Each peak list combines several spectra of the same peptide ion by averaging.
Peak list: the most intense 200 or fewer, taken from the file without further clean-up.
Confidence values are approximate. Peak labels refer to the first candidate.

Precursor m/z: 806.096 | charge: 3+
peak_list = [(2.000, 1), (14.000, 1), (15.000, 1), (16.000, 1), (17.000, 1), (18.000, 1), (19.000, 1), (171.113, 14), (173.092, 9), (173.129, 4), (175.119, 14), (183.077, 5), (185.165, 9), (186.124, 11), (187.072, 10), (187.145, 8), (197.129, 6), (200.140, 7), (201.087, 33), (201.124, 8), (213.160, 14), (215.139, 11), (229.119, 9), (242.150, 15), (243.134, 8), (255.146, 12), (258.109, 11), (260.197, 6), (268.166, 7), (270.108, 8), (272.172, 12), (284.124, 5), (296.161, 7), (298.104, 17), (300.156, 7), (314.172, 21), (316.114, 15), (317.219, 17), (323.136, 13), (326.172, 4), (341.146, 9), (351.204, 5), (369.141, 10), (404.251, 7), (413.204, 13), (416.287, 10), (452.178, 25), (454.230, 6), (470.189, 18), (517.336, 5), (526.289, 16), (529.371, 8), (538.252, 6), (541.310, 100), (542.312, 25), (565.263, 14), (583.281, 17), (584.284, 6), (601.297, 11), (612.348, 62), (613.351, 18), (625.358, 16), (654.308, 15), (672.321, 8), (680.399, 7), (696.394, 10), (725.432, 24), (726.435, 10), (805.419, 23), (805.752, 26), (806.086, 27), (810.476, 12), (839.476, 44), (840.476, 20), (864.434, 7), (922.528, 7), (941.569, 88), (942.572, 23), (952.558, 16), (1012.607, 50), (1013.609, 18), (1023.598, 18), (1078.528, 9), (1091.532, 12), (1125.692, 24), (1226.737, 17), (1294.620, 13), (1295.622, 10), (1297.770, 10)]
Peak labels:
* 175.119 = y1 +R
* 272.172 = y2 +P
* 541.310 = y5 +PAT
* 612.348 = y6 +A
* 725.432 = y7 +L
* 839.476 = y8 +N
* 952.558 = y9 +L
* 1023.598 = y10 +A
* 201.087 = b2 +EA
* 314.172 = b3 +L
* 601.297 = b6 +MGV
* 1294.620 = b12
* 255.146 = y2-NH3
* 183.077 = b2-H2O
* 296.161 = b3-H2O
* 173.092 = a2
* 806.086 = precursor 3+
* 542.312 = y5 M+1
* 613.351 = y6 M+1
* 726.435 = y7 M+1
* 840.476 = y8 M+1
* 1295.622 = b12 M+1
Top hit: EALMGVMGDKYVVALNLAPATPR 99%
Chemical formula: C107H178N28O31S2
Theoretical neutral mass: 2415.2654 Da
Order not fixed by the main ion series: E1-A2, M4-V6, M7-V12, P19-T21

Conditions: The biological source of the sample is Escherichia coli. How were the ions fragmented? By HCD.